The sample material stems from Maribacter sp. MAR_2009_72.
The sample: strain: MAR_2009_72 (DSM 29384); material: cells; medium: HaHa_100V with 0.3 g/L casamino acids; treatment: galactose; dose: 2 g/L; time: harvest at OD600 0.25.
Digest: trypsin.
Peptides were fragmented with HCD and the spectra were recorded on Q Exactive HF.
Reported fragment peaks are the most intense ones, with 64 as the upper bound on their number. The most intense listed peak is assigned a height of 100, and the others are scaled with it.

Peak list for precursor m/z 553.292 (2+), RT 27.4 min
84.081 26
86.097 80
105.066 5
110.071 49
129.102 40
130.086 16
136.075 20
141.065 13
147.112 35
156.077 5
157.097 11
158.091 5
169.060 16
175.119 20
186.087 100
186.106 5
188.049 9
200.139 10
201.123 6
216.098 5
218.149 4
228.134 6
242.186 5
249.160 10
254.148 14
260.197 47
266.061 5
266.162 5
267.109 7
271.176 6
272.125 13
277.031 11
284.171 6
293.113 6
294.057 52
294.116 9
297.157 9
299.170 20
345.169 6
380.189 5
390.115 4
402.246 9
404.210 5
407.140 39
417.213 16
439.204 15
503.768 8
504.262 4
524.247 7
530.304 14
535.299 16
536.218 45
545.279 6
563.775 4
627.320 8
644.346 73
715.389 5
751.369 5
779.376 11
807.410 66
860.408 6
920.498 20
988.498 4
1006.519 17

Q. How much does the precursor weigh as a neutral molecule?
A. 1104.569 Da, calculated as (m/z − 1.00728) × 2.

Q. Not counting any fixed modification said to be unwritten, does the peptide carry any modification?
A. No, nothing to report.

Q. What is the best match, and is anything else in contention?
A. ANLYNQNIR
Confidence in the match: 0.99
Not ruled out: none

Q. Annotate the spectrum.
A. 86.097 Imm-L/I; 136.075 Imm-Y; 158.091 a2; 169.060 b2-17; 175.119 y1; 186.087 b2; 200.139 int. NL-28; 228.134 int. NL; 271.176 a3; 299.170 b3; 402.246 y3; 404.210 y6^2; 530.304 y4; 627.320 y5-17; 644.346 y5; 807.410 y6; 920.498 y7

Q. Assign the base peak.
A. m/z 186.087, ion b2, the first 2 residues (AN), charge 1+.

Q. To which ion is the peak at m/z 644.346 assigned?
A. Peak m/z 644.346 -> y5: the last 5 residues (NQNIR), charge 1+.